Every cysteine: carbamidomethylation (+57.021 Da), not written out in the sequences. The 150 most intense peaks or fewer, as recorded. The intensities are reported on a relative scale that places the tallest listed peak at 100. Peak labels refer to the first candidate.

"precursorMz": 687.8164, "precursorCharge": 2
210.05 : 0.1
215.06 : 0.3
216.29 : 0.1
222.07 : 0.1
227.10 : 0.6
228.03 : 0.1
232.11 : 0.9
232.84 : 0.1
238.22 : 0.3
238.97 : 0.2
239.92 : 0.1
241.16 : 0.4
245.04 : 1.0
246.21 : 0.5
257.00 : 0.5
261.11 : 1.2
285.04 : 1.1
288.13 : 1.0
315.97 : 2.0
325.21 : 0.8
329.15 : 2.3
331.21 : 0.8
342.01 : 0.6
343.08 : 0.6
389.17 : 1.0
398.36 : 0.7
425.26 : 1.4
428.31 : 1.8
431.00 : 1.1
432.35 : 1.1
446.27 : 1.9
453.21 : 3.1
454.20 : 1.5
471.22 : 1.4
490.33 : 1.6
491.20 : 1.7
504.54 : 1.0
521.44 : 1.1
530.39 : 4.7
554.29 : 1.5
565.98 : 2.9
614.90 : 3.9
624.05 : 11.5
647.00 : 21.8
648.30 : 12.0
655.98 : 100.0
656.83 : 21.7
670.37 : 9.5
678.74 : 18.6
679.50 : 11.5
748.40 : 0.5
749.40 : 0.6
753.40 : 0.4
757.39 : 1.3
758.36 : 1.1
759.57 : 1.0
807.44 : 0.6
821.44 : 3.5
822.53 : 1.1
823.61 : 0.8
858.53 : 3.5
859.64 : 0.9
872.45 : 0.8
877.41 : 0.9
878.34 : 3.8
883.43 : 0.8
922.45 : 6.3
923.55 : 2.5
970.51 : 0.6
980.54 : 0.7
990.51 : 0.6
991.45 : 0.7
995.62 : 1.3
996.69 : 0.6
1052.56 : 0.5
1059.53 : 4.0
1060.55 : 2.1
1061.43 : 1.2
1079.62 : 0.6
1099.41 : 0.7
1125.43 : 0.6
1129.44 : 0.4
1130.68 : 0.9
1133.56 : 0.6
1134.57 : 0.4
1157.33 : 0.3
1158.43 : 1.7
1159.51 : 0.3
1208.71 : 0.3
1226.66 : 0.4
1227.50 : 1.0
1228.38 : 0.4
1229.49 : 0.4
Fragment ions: {"821.44": "y8", "922.45": "y9 +T", "1059.53": "y10 +H", "530.39": "y10++", "565.98": "y11++ +A", "453.21": "b4", "678.74": "prec-H2O++", "822.53": "y8 isotope", "923.55": "y9 isotope", "1060.55": "y10 isotope"}
Top candidate: [Acetyl]-MAAHTM[Oxidation]GNATVGR
P(correct): 0.80
Neutral mass: 1373.618 Da

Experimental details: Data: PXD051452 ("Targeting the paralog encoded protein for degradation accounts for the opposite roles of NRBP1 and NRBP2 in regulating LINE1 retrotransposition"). The sample was sourced from Homo sapiens. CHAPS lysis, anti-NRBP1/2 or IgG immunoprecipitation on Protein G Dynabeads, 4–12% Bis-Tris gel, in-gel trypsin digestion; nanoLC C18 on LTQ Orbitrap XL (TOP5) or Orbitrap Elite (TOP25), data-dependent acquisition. The digest was prepared with trypsin. Fragment m/z values are accurate only to about 0.5.